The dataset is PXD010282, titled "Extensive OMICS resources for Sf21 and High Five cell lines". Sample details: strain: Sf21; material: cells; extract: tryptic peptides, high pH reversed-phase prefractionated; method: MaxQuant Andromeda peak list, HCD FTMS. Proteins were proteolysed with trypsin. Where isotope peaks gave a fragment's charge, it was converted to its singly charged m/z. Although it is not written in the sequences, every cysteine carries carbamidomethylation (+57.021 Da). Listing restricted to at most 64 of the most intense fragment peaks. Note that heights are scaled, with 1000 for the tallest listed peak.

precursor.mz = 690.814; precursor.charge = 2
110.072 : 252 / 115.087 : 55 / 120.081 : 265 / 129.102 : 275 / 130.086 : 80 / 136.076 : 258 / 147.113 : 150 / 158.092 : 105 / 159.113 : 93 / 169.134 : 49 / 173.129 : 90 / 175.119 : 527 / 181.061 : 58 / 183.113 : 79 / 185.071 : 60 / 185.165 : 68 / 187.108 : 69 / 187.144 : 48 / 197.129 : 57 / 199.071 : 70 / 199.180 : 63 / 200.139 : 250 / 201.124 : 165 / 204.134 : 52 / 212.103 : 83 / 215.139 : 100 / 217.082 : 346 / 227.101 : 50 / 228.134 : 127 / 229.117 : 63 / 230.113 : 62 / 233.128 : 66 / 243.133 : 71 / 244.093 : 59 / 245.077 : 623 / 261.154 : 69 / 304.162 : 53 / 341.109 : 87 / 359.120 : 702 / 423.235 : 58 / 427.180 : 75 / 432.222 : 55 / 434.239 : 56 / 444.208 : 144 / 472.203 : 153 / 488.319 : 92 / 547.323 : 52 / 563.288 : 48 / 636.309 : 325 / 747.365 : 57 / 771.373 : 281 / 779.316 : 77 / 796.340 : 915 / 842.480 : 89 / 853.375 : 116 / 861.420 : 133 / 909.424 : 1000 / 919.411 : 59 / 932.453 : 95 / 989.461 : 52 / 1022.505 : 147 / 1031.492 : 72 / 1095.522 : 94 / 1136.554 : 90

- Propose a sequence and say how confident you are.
  DENIICGFQER (prob. 0.99)

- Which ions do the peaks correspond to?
  120.081 F immonium | 158.092 y1-NH3 | 175.119 y1 | 200.139 internal NI-CO | 217.082 a2 | 228.134 internal NI | 244.093 internal EN | 245.077 b2 | 304.162 y2 | 341.109 b3-H2O | 359.120 b3 | 432.222 y3 | 444.208 a4 | 472.203 b4 | 636.309 y5 | 779.316 y6-NH3 | 796.340 y6 | 909.424 y7 | 1022.505 y8 | 1136.554 y9